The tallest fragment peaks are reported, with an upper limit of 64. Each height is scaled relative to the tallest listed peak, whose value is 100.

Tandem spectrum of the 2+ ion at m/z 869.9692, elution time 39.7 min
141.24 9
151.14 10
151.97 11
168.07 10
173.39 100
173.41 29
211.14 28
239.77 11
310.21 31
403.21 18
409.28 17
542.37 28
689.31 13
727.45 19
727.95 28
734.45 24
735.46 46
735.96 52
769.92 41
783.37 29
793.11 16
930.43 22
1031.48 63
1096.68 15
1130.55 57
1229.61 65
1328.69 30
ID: SLPLVVVTFDQHPMR [confident]
Modified residues: none
Calculated mass: 1737.9236 Da
Precursor mass error: +0.1 ppm
Intensity explained: 45%
Cleavages seen: 8 of 14
Source protein: Riboflavin biosynthesis protein (ribF, A0A0D8FWS2)
Organism: Ferrimicrobium acidiphilum
Peak identities: 1229.61 -> y(10), 1031.48 -> y(8), 1130.55 -> y(9), 769.92 -> y(13)^2+, 310.21 -> int. PLV, 1328.69 -> y(11), 783.37 -> y(6), 930.43 -> y(7), 403.21 -> y(3), 409.28 -> int. PLVV

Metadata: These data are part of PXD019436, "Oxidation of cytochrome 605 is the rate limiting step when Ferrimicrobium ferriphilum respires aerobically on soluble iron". The sample derives from Ferrimicrobium acidiphilum DSM 19497. Cells lysed in 1% SDS with sonication, reduced with TCEP, alkylated with iodoacetamide, chloroform-methanol precipitated, trypsin digested, SepPak cleaned, basic reverse phase fractionated into 12 fractions; nano C18 LC on Orbitrap Fusion, DDA HCD. Sample details: run type: fraction series; strain: DSM 19497; material: cells; fraction: basic reverse phase fraction 03. Digested with trypsin. For these measurements the instrument was Orbitrap Fusion and fragmentation was done by HCD.